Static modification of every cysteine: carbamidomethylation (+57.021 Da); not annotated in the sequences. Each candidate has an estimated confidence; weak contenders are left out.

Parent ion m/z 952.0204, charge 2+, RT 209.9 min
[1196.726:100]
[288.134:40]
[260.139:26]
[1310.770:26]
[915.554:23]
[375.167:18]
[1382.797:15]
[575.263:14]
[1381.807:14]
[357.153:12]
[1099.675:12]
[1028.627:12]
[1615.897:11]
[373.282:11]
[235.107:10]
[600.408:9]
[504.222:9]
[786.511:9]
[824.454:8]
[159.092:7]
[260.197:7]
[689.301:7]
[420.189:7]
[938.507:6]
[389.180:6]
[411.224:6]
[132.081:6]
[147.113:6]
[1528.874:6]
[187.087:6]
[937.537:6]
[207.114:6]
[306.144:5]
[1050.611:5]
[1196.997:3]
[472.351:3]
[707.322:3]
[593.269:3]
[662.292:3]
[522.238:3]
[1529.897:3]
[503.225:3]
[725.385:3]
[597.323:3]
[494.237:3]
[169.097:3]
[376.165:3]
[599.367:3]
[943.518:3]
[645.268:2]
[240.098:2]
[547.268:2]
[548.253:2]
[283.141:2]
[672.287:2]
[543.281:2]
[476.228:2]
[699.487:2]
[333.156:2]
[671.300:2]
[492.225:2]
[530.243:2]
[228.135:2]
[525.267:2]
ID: TWSFANPAIESVQVLLK (0.99)
Elemental formula: C89H139N21O25 | Calculated mass: 1902.0251 Da | Error: +0.6 ppm | Share of listed intensity explained: 81% | Stretches of unproven order: T1-W2, S11-V12
Explained peaks: 147.113 (y1+); 260.197 (y2+); 373.282 (y3+); 472.351 (y4+); 600.408 (y5+); 786.511 (y7+); 915.554 (y8+); 1028.627 (y9+); 1099.675 (y10+); 1196.726 (y11+); 1310.770 (y12+); 1381.807 (y13+); 1528.874 (y14+); 1615.897 (y15+); 288.134 (b2+); 375.167 (b3+); 522.238 (b4+); 593.269 (b5+); 707.322 (b6+); 357.153 (b3-H2O+); 504.222 (b4-H2O+); 575.263 (b5-H2O+); 689.301 (b6-H2O+); 260.139 (a2+); 494.237 (a4+); 943.518 (p-NH3++); 169.097 (PA internal); 207.114 (SF-CO internal); 228.135 (VQ internal); 235.107 (SF internal); 283.141 (ANP internal); 306.144 (SFA internal); 333.156 (FAN internal); 411.224 (PAIE internal); 420.189 (SFAN internal); 492.225 (WSFA internal); 597.323 (PAIESV internal); 159.092 (imm. W)

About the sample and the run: Sample conditions: organism: Thalassiosira pseudonana; strain: CCMP1335; material: whole cells; treatment: zinc added (no cobalt); time: log phase; medium: EDTA-buffered trace metal seawater medium. Digestion: trypsin. Measured on Q Exactive.